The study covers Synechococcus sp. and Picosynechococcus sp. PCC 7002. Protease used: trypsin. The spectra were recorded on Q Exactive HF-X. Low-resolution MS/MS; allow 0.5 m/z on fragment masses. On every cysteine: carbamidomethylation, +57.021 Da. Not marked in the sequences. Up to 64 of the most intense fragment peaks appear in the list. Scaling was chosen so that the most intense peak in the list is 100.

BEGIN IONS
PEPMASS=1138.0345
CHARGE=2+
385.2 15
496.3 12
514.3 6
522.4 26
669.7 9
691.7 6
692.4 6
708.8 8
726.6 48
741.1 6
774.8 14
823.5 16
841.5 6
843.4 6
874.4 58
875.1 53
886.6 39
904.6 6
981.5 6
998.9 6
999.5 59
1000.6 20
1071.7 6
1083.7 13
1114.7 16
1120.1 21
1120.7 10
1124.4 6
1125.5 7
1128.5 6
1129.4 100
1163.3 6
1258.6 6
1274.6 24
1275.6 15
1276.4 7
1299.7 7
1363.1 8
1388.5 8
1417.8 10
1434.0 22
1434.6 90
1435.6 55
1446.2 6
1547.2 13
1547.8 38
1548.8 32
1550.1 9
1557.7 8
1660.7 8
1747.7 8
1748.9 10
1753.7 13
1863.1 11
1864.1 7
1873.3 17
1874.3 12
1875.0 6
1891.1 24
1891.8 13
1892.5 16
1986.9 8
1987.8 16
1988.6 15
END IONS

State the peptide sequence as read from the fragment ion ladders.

The neutral mass of the precursor (m/z 1138.0345, 2+) is 2274.054 Da.

We read the y series from the C-terminus, starting from water plus a proton (19.018):
y? 385.2: +366.2 = residues left unassigned
y? 522.4: +137.2 = H
y? 669.7: +147.3 = F
y? 726.6: +56.9 = G
y? 886.6: +160.0 = C(+57.02)
y? 999.5: +112.9 = L/I
y? 1114.7: +115.2 = D
y? 1274.6: +159.9 = C(+57.02)
y? 1434.6: +160.0 = C(+57.02)
y? 1547.8: +113.2 = L/I
y? 1660.7: +112.9 = L/I
y? 1747.7: +87.0 = S
y? 1863.1: +115.4 = D
MH+ - last y ion: 412.0 = residues left unassigned

b-ion series, N-terminus onward, starting at 1.007 (a proton):
b? 841.5: +840.5 = residues left unassigned
b? 1753.7: +912.2 = residues left unassigned
b? 1891.1: +137.4 = H
The gap from the last b ion to the whole peptide (MH+, less water) is 366.0, which corresponds to residues left unassigned

Putting the steps together: [gap 412.0]DSLLCCDLCGFH[gap 366.2]. This is not a full sequence. L is written for L/I.

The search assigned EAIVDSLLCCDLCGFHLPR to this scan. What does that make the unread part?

412.0 = EAIV (calculated 412.232)
366.2 = LPR (calculated 366.238)
Peptide mass: 2274.060 Da (calculated).

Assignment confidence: confident, 99%
Ion assignments: 385.2 (y3); 522.4 (y4); 669.7 (y5); 726.6 (y6); 774.8 (y12^2+); 823.5 (b8-H2O); 841.5 (b8); 874.4 (y14^2+); 886.6 (y7); 999.5 (y8); 1000.6 (y8 M+1); 1114.7 (y9); 1129.4 (parent-H2O^2+); 1258.6 (b11-H2O); 1274.6 (y10); 1275.6 (y10 M+1); 1417.8 (y11-NH3); 1434.6 (y11); 1435.6 (y11 M+1); 1547.8 (y12); 1548.8 (y12 M+1); 1660.7 (y13); 1747.7 (y14); 1748.9 (y14 M+1); 1753.7 (b15); 1863.1 (y15); 1864.1 (y15 M+1); 1891.1 (b16)